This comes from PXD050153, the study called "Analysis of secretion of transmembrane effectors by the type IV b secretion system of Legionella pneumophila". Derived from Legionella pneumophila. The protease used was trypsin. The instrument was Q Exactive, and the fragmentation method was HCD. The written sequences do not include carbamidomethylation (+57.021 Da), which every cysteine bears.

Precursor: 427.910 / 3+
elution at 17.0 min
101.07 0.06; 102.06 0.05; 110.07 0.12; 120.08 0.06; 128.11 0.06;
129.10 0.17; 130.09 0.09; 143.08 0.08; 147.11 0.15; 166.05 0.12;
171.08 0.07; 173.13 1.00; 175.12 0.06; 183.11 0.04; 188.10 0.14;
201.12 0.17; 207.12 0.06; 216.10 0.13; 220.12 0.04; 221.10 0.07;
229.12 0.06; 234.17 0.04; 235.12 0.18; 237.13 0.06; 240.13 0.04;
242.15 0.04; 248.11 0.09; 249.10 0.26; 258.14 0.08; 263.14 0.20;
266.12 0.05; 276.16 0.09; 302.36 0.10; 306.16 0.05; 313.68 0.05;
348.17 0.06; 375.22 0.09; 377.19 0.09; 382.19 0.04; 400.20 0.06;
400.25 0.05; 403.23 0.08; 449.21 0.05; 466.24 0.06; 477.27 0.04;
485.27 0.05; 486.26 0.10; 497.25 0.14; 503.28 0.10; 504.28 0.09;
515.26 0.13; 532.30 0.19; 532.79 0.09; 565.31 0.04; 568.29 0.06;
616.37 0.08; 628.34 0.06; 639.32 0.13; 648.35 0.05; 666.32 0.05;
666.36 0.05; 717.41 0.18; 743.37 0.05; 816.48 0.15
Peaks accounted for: 101.07 = imm Q | 102.06 = imm E | 110.07 = imm H | 129.10 = y1-H2O | 130.09 = y1-NH3 | 147.11 = y1 | 173.13 = a2 | 183.11 = b2-H2O | 201.12 = b2 | 229.12 = int(VE) | 237.13 = int(HV) | 242.15 = int(IQ) | 258.14 = y2-H2O | 266.12 = int(QH) | 276.16 = y2 | 375.22 = y3 | 449.21 = b4-NH3 | 466.24 = b4 | 477.27 = y8²⁺ | 485.27 = y4-H2O | 486.26 = y4-NH3 | 503.28 = y4 | 532.30 = y9-H2O²⁺ | 532.79 = y9-NH3²⁺ | 565.31 = b5 | 616.37 = y5 | 648.35 = b6-H2O | 666.36 = b6 | 717.41 = y6 | 816.48 = y7
Ranking:
1. SIQHVTIQVEK: 0.99
Calculated mass: 1280.7089 Da
Precursor neutral mass: 1280.708 Da
Cleavage: one end was not made by the enzyme
Order taken from the database: S1-I2